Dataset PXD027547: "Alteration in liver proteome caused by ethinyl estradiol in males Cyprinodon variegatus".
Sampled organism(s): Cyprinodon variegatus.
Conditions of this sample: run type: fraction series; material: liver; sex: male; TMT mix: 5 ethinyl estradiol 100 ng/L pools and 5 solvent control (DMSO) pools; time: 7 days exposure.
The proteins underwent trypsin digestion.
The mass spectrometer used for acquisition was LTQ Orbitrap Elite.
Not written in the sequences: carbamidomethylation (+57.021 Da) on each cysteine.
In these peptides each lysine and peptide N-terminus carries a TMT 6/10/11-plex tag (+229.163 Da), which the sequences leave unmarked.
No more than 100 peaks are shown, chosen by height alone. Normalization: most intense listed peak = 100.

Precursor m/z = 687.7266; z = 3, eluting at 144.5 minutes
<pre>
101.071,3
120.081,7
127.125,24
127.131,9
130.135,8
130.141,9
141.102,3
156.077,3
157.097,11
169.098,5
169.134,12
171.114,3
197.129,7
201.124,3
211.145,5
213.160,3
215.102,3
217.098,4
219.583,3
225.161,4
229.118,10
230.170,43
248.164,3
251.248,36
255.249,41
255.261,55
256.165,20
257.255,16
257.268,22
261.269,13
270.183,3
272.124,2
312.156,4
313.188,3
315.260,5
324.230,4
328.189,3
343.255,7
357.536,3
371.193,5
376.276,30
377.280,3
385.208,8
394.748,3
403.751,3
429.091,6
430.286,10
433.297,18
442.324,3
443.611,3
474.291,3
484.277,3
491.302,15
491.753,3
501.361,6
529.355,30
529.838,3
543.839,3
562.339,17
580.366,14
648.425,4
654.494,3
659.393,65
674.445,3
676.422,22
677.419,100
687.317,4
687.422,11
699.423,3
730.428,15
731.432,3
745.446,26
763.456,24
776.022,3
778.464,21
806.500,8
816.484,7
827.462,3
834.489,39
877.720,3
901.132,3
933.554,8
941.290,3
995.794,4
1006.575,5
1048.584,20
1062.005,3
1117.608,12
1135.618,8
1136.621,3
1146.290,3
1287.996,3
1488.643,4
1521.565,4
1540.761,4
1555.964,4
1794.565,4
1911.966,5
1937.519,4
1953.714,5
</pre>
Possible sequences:
1. LSVFSAVDSPVAPADK (very high, 99%)
PTMs: only the fixed ones | Calculated mass: 2060.1560 Da | Mass error: +1.0 ppm | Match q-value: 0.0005 | Protein: Presequence protease, mitochondrial (A0A3Q2GDE1) | Location: 946-961 | Species: Cyprinodon variegatus | Neutral mass: 2060.158 Da
Peak assignments: imm F = 120.08, tag reporter = 127.13, tag reporter = 127.13, tag reporter = 130.14, tag reporter = 130.14, cleaved tag = 230.17, a(1) = 315.26, b(1) = 343.26, y(1) = 376.28, y(1) 13C = 377.28, b(2) = 430.29, y(2) = 491.30, a(3) = 501.36, b(3) = 529.36, y(3) = 562.34, a(4) = 648.43, y(4) = 659.39, b(4) = 676.42, y(5) = 730.43, y(5) 13C = 731.43, b(5)-H2O = 745.45, b(5) = 763.46, a(6) = 806.50, b(6)-H2O = 816.48, b(6) = 834.49, b(7) = 933.55, b(8) = 1048.58, b(9)-H2O = 1117.61, b(9) = 1135.62, b(9) 13C = 1136.62